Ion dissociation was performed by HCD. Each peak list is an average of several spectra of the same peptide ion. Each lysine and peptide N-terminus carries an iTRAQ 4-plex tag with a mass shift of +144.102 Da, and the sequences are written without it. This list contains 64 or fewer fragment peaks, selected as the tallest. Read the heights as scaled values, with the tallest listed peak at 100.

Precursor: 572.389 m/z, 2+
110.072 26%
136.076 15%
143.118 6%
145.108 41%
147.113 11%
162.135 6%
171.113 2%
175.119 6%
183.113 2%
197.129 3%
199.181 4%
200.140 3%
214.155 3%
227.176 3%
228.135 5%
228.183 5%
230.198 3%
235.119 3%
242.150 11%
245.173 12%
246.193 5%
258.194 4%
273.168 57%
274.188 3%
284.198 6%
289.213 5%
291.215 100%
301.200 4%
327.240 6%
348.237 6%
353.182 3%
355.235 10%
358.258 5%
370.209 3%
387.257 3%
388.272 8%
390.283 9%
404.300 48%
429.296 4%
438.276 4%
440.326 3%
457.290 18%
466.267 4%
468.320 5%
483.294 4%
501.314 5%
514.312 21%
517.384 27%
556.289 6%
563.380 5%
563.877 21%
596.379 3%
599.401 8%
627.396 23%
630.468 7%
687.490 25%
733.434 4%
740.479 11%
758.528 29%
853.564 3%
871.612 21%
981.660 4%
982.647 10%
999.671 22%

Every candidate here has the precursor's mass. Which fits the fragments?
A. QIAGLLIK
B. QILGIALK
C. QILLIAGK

A, sequence QIAGLLIK.

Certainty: very high, 99%
Annotated peaks:
143.12,int. GL-28
145.11,intact tag
171.11,int. GL
199.18,int. LL-28
227.18,int. LL
242.15,int. IAG
245.17,a1
273.17,b1
274.19,y1-17
284.20,int. GLL
291.22,y1
355.24,int. IAGL
358.26,a2
404.30,y2
429.30,a3
457.29,b3
514.31,b4
517.38,y3
563.38,precursor-18^2+
563.88,precursor-17^2+
599.40,a5
627.40,b5
630.47,y4
687.49,y5
740.48,b6
758.53,y6
853.56,b7
871.61,y7